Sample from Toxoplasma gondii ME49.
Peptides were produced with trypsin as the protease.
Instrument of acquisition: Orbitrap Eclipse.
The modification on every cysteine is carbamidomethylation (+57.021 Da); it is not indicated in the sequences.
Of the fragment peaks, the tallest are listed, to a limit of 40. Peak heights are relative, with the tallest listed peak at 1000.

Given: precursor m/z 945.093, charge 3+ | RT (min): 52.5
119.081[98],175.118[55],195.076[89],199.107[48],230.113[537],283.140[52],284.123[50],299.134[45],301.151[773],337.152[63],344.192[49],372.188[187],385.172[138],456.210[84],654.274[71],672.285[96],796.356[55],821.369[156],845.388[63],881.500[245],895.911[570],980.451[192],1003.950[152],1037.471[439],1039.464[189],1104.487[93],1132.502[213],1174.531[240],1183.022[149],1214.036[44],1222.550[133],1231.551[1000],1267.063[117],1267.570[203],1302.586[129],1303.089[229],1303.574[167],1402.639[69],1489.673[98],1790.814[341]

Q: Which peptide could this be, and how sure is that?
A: TQAAPTGEASEPGFSVEHGPSSCLSSSR - 99%

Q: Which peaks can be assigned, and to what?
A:
  1231.551 y24^2+
  301.151 b3
  895.911 y17^2+
  230.113 b2
  1037.471 y10
  1790.814 y17
  1174.531 y11
  1303.089 y26^2+ iso1
  1132.502 y22^2+
  1267.570 y25^2+ iso1
  980.451 y9
  1039.464 y20^2+
  372.188 b4
  1303.574 y12
  1003.950 y19^2+
  1183.022 y23^2+
  385.172 internal-PTGE
  1222.550 y24-H2O^2+
  1302.586 y26^2+
  1267.063 y25^2+
  1489.673 y14
  456.210 internal-PTGEA
  1402.639 y13
  175.118 y1
  796.356 y7
  283.140 b3-H2O
  284.123 b3-NH3
  344.192 a4
  199.107 internal-PT

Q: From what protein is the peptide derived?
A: Digestive organ expansion factor-like protein (TGME49_270960, S8EYG2), residues 454 to 481.

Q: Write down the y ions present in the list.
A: y1, y7, y9, y10, y11, y12, y13, y14, y17, y19, y20, y22, y23, y24, y25 and y26.

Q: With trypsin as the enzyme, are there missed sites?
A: It has none.

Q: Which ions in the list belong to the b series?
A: b2, b3 and b4.